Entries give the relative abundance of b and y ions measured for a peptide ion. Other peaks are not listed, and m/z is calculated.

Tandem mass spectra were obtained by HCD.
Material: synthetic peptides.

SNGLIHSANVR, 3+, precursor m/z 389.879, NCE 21
175.119 20 y_1
202.082 150 b_2
259.104 20 b_3
342.183 310 y_6^2+
388.230 40 y_3
398.725 480 y_7^2+
455.267 60 y_8^2+
459.267 50 y_4
483.778 999 y_9^2+
540.799 230 y_10^2+
546.299 260 y_5
683.358 130 y_6
796.442 20 y_7

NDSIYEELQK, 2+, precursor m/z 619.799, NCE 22
147.113 80 y_1
230.077 569 b_2
275.171 50 y_2
317.109 220 b_3
388.255 50 y_3
405.206 10 y_6^2+
430.193 140 b_4
461.748 20 y_7^2+
505.264 20 y_8^2+
517.298 100 y_4
562.777 20 y_9^2+
593.257 40 b_5
646.341 220 y_5
722.299 20 b_6
809.404 999 y_6
851.342 20 b_7
922.488 260 y_7
964.426 20 b_8
1009.520 420 y_8
1092.484 20 b_9
1124.547 30 y_9

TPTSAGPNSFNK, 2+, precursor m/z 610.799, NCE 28
147.113 110 y_1
199.108 480 b_2
261.156 170 y_2
300.155 120 b_3
353.680 20 y_6^2+
382.190 30 y_7^2+
387.187 120 b_4
408.224 90 y_3
417.709 50 y_8^2+
458.225 140 b_5
461.225 30 y_9^2+
495.256 110 y_4
511.749 100 y_10^2+
515.246 60 b_6
560.275 989 y_11^2+
609.299 30 y_5
706.352 370 y_6
726.342 40 b_8
763.373 999 y_7
813.374 50 b_9
834.410 599 y_8
921.442 889 y_9
960.442 40 b_10
1022.490 879 y_10
1074.485 40 b_11
1119.543 60 y_11

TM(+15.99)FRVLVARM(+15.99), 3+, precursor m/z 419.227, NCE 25
166.053 80 y_1
246.634 40 y_4^2+
249.090 80 b_2
276.634 50 b_4^2+
326.168 70 b_5^2+
382.710 60 b_6^2+
393.191 220 y_3
430.760 70 y_7^2+
492.260 320 y_4
504.295 999 y_8^2+
545.813 240 b_9^2+
552.260 50 b_4
577.812 420 y_9^2+
605.344 70 y_5
651.328 130 b_5
764.412 60 b_6